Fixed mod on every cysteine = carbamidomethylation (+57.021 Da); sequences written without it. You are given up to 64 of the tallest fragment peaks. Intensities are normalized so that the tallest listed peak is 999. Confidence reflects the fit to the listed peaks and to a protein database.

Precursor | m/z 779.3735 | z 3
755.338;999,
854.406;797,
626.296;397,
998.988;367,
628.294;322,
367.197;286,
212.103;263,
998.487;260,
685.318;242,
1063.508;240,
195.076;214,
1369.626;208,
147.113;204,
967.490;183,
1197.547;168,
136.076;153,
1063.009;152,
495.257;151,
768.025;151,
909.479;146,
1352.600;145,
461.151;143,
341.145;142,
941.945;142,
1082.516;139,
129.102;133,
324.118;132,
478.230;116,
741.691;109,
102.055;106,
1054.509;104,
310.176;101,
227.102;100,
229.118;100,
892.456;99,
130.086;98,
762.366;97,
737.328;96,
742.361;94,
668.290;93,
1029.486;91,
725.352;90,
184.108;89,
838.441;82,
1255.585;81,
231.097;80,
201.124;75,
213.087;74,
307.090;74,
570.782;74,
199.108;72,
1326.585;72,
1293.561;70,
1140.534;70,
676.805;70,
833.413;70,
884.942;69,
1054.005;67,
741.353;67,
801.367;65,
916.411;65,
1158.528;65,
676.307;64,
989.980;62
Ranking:
1. NPELDRIATEDDLVEMQGYK (prob. 0.99)
Modified residues: none
Formula: C99H158N26O37S
Bonds covered: 17 of 19
Protein match: Mitofusin-1 (MFN1, Q8IWA4)
Position in protein: 42-61
Species: Homo sapiens
Observed mass: 2335.099 Da
Residues whose order the peaks leave open: N1-P2, D5-R6
Assignments:
755.338;999 "y6",
854.406;797 "y7",
626.296;397 "y5",
998.988;367 "y17++ iso1",
628.294;322 "?",
367.197;286 "y3",
212.103;263 "b2",
998.487;260 "y17++",
685.318;242 "b12++",
1063.508;240 "y18++ iso1",
195.076;214 "b2-NH3",
1369.626;208 "b12",
147.113;204 "y1",
967.490;183 "y8",
1197.547;168 "y10",
136.076;153 "immonium Y",
1063.009;152 "y18++",
495.257;151 "y4",
768.025;151 "?",
909.479;146 "b8",
1352.600;145 "b12-NH3",
461.151;143 "internal TEDD",
341.145;142 "b3",
941.945;142 "y16++",
1082.516;139 "y9",
129.102;133 "y1-H2O",
324.118;132 "b3-NH3",
478.230;116 "y4-NH3",
741.691;109 "?",
102.055;106 "immonium E",
1054.509;104 "y18-H2O++ iso1",
310.176;101 "y2",
227.102;100 "internal PE",
229.118;100 "internal LD",
892.456;99 "b8-NH3",
130.086;98 "y1-NH3",
762.366;97 "?",
737.328;96 "y6-H2O",
742.361;94 "?",
668.290;93 "?",
1029.486;91 "?",
725.352;90 "b6",
184.108;89 "a2",
838.441;82 "b7",
1255.585;81 "?",
231.097;80 "internal TE",
201.124;75 "internal LD-CO",
213.087;74 "internal TE-H2O",
307.090;74 "?",
570.782;74 "?",
199.108;72 "internal PE-CO",
1326.585;72 "y11",
1293.561;70 "?",
1140.534;70 "?",
676.805;70 "b12-NH3++",
833.413;70 "?",
884.942;69 "?",
1054.005;67 "y18-H2O++",
741.353;67 "?",
801.367;65 "?",
916.411;65 "?",
1158.528;65 "?",
676.307;64 "b12-H2O++",
989.980;62 "y17-NH3++"

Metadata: organism=Homo sapiens. Conditions of this sample: method: Q Exactive, LC-MS/MS. The peptides come from proteins digested with trypsin. Fragmentation by HCD.